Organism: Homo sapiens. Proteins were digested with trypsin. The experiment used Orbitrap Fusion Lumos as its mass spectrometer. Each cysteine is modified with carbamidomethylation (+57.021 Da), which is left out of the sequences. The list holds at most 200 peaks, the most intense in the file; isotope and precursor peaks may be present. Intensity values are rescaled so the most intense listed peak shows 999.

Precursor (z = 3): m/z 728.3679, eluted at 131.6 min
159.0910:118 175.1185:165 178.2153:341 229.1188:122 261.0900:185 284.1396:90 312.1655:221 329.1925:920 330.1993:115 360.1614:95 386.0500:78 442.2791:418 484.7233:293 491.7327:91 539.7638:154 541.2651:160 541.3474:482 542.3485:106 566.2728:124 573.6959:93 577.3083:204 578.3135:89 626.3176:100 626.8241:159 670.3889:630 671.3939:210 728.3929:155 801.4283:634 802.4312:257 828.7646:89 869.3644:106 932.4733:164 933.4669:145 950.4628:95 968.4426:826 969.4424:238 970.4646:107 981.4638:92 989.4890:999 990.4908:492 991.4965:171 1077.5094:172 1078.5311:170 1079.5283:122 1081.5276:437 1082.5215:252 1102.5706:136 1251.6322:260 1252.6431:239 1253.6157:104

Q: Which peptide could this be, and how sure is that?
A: VSNHQSSLDLLGMMEVLPGR
Confidence: firm, 99%

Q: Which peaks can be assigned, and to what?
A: 989.4890 (y9), 329.1925 (y3), 968.4426 (b9), 801.4283 (y7), 670.3889 (y6), 990.4908 (y9 13C), 541.3474 (y5), 1081.5276 (b10), 442.2791 (y4), 484.7233 (b9++), 1251.6322 (b12), 802.4312 (y7 13C), 1082.5215 (b10 13C), 1252.6431 (b12 13C), 969.4424 (b9 13C), 312.1655 (y3-NH3), 671.3939 (y6 13C), 261.0900 (internal ME), 991.4965 (y9 13C2), 175.1185 (y1), 932.4733 (y8), 541.2651 (b10++), 1102.5706 (y10), 566.2728 (b5), 229.1188 (internal LD), 330.1993 (y3 13C), 542.3485 (y5 13C), 626.3176 (b12++), 360.1614 (internal MEV)

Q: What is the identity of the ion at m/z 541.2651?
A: The peak at m/z 541.2651 is the ion b10++, which here means the first 10 residues (VSNHQSSLDL), charge 2+.

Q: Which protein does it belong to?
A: 1-acyl-sn-glycerol-3-phosphate acyltransferase alpha (AGPAT1, Q99943), residues 101 to 120.